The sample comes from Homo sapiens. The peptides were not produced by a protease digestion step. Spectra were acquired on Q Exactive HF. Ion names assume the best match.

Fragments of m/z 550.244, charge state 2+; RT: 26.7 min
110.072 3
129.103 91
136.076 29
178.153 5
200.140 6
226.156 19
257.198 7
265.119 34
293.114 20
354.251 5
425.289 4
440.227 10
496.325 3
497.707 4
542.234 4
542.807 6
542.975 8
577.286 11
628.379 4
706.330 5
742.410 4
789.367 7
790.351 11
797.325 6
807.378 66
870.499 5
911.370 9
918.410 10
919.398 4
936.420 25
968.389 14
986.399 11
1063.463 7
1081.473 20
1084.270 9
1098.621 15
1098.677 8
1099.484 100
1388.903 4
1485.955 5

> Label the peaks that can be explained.
440.227 y4
577.286 y5 +H
706.330 y6 +E
807.378 y7 +T
936.420 y8 +E
293.114 b2 +YE
797.325 b6
911.370 b7 +N
968.389 b8 +G
789.367 y7-H2O
790.351 y7-NH3
918.410 y8-H2O
919.398 y8-NH3
265.119 a2
1099.484 p
110.072 immonium H
136.076 immonium Y

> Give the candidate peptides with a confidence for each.
YETEHHNGI, probability 99%

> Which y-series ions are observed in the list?
y4, y5, y6, y7 and y8.